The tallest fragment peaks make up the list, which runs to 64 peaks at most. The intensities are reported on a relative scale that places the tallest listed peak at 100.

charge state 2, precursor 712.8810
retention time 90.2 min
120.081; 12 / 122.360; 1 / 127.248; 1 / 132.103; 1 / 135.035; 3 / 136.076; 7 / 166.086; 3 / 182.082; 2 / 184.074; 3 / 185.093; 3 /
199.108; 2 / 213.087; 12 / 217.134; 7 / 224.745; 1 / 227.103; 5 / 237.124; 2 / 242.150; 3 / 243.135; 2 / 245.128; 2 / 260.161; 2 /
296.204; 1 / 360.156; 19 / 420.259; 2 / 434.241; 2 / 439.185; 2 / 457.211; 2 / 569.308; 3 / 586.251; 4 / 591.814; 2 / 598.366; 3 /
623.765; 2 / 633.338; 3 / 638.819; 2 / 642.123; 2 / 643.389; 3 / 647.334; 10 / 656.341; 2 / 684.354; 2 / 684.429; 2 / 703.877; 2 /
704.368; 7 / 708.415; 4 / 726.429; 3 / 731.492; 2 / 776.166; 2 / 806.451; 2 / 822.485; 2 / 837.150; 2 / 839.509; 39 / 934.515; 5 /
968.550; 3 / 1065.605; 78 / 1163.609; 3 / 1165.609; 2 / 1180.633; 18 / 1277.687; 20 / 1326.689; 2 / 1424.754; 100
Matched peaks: 120.081 is Imm-F, 132.103 is y1, 185.093 is int PD-CO, 199.108 is int PE-CO, 213.087 is int PD, 217.134 is a2, 227.103 is int PE, 242.150 is y2-H2O, 243.135 is y2-NH3, 245.128 is b2, 260.161 is y2, 360.156 is b3, 420.259 is y7²⁺, 439.185 is int PDPE, 457.211 is b4, 586.251 is b5, 638.819 is b11-NH3²⁺, 643.389 is y5, 647.334 is b11²⁺, 703.877 is parent-H2O²⁺, 704.368 is parent-NH3²⁺, 708.415 is int PVRNLQ, 822.485 is y7-NH3, 839.509 is y7, 968.550 is y8, 1065.605 is y9, 1163.609 is y10-NH3, 1165.609 is b10, 1180.633 is y10, 1277.687 is y11, 1424.754 is parent
Assignment: FPDPEPVRNLQL
Match confidence: high
Mass error: +1.0 ppm
Source protein: Semaphorin-4A (SEMA4A, Q9H3S1)
Protein's organism: Homo sapiens

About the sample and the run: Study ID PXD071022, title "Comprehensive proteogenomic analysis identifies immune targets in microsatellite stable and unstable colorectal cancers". The sample analysed here came from Homo sapiens. Recorded for this sample: material: primary tumor tissue (large intestine); clinical group: colorectal adenocarcinoma; extract: HLA class I peptides (W6/32 immunoprecipitation). Protease digestion: not performed. Instrument: Orbitrap Ascend.